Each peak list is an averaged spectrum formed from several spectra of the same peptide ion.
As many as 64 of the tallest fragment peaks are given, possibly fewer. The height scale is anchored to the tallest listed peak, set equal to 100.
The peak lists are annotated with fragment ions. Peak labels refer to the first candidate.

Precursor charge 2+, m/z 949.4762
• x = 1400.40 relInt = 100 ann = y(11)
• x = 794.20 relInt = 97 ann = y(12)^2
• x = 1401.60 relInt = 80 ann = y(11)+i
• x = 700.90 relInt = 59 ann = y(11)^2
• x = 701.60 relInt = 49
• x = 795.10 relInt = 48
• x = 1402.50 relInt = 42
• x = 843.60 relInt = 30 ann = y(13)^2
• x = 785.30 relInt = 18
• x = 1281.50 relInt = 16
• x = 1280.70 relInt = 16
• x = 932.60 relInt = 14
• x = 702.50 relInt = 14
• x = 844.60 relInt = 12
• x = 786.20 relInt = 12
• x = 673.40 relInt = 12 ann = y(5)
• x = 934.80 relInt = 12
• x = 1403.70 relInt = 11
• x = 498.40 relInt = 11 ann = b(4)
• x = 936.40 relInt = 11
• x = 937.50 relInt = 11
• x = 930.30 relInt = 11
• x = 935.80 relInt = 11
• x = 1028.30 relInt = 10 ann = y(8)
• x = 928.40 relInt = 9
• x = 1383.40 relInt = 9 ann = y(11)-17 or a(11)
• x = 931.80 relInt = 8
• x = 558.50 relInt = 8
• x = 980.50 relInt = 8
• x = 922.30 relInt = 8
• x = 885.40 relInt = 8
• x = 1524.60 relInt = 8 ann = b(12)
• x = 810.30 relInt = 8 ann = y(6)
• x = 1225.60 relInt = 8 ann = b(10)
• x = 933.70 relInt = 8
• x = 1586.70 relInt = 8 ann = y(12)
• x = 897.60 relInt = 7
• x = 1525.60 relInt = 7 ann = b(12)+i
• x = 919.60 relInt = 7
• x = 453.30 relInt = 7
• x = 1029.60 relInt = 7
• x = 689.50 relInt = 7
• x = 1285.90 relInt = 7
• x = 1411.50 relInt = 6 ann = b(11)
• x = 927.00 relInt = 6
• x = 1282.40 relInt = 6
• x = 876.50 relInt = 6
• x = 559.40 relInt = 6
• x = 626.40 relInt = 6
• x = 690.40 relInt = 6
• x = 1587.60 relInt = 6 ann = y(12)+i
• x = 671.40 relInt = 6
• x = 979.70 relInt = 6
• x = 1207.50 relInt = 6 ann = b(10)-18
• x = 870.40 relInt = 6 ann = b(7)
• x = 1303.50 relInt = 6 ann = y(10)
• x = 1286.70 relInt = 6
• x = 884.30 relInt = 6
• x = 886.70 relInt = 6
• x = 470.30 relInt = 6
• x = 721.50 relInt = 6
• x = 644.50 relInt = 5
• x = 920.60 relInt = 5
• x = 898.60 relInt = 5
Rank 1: VLVWPC[Carbamidomethyl]DMSHWLNLK
Estimated confidence: 99%
Lower-ranked matches: n/a
PTMs: carbamidomethylation on C6 | Elemental formula: C88H132N22O21S2

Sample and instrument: Organism: Rattus norvegicus. The method of fragmentation was CID. The fragment scans are low resolution (about ±0.5 m/z).